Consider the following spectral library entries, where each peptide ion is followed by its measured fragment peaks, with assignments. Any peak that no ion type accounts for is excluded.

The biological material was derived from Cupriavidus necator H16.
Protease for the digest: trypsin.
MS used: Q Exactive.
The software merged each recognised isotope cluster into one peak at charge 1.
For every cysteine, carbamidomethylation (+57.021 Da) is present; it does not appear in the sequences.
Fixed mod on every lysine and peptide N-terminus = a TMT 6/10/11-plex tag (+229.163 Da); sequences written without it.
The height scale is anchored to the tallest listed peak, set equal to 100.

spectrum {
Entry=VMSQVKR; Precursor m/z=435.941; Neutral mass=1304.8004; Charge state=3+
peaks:
101.072;6 immonium Q
112.088;7 immonium R-NH3
158.093;6 y1-NH3
175.120;29 y1
230.172;45 whole tag
301.246;4 a1
329.241;11 b1
460.282;7 b2
515.352;6 y2-NH3
547.315;5 b3
675.372;5 b4
977.580;9 y6
1305.815;100 prec
}
Probability: 98%

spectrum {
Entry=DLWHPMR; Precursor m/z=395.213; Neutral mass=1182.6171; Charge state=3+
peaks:
110.072;100 immonium H
158.093;6 y1-NH3
159.093;32 immonium W
175.120;47 y1
230.171;22 whole tag
289.134;8 y2-NH3
306.161;13 y2
345.199;57 b1
386.187;10 y3-NH3
403.214;69 y3
430.288;20 a2
458.283;43 b2
540.273;12 y4
616.368;22 a3
644.362;15 b3
}
Probability: 99%

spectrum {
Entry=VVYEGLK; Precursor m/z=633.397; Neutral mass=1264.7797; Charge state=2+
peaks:
136.076;2 immonium Y
230.171;46 whole tag
301.245;17 a1
329.240;28 b1
376.277;14 y1
400.313;3 a2
428.308;15 b2
489.361;3 y2
546.382;15 y3
563.377;2 a3
591.372;7 b3
657.413;1 y4-H2O
675.424;8 y4
692.418;2 a4
720.414;9 b4
777.436;6 b5
838.488;15 y5
862.524;2 a6
890.519;4 b6
937.556;15 y6
1265.789;100 prec
}
Probability: 99%